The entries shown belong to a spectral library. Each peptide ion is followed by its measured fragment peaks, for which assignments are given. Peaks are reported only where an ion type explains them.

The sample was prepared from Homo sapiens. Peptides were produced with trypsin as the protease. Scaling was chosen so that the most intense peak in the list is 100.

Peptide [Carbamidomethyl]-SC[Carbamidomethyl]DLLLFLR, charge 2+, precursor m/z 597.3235
287.081 <6> (b2-H2O)
288.199 <7> (y2)
389.151 <22> (int C[Carbamidomethyl]DL)
420.118 <31> (b3)
435.273 <29> (y3)
505.209 <11> (a4)
515.192 <18> (b4-H2O)
533.204 <38> (b4)
548.356 <58> (y4)
644.415 <10> (y5-NH3)
646.290 <10> (b5)
661.439 <100> (y5)
774.524 <73> (y6)
889.551 <100> (y7)
1049.577 <29> (y8)
Conf.: very likely, 90%

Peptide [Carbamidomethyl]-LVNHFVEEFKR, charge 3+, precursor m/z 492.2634
242.185 <23> (a2)
285.136 <11> (int HF)
351.177 <9> (int VNH)
399.177 <13> (int NHF)
450.282 <46> (y3)
486.591 <10> (parent-NH3+++)
498.247 <11> (int VNHF)
521.282 <15> (b4)
546.284 <44> (y8++)
546.788 <47> (y8++ M+1)
579.325 <50> (y4)
586.790 <7> (b9++)
603.308 <94> (y9++)
644.334 <25> (y10-NH3++)
652.837 <18> (y10++)
653.335 <20> (y10++ M+1)
668.347 <32> (b5)
690.361 <11> (y5-H2O)
708.369 <100> (y5)
807.439 <37> (y6)
954.502 <57> (y7)
Conf.: very likely, 85%

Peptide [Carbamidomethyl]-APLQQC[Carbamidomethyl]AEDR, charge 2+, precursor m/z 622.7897
339.207 <49> (b3)
419.192 <42> (y3)
467.267 <38> (b4)
550.249 <41> (y9-NH3++)
558.760 <95> (y9++)
614.281 <65> (parent-NH3++)
650.259 <60> (y5)
778.323 <54> (y6)
906.384 <100> (y7)
Conf.: very likely, 90%